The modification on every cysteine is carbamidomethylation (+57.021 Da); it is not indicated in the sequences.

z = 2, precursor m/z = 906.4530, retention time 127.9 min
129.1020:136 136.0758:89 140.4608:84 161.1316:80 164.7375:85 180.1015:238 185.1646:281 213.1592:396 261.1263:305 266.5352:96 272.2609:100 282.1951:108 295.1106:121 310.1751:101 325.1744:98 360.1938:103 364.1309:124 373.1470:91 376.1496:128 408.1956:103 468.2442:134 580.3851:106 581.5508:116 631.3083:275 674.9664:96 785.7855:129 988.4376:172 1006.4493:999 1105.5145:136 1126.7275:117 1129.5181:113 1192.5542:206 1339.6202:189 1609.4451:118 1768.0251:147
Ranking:
* LVIM(ox)FSVPYDYGTYK | near certain
Modified residues: oxidation on M4; Share of listed intensity explained: 65%; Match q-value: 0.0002; Protein match: Echotoxin-2-like (LOC115571285, A0A671XIL3); Position in protein: 90-104; Neutral mass: 1810.891 Da
Identified fragments:
129.1020  y1-H2O
136.0758  imm(Y)
185.1646  a2
213.1592  b2
261.1263  IM(ox) internal
295.1106  M(ox)F internal
310.1751  y2
360.1938  VIM(ox) internal
376.1496  PYD internal
408.1956  IM(ox)F internal
468.2442  y4
631.3083  y5
988.4376  y8-H2O
1006.4493  y8
1105.5145  y9
1192.5542  y10
1339.6202  y11

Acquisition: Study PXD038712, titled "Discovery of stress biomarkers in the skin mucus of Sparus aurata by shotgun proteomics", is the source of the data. The sample was obtained from Sparus aurata. Experimental condition: material: skin mucus; treatment: hypoxia. For digestion, trypsin was used. Analysis was carried out on Q Exactive.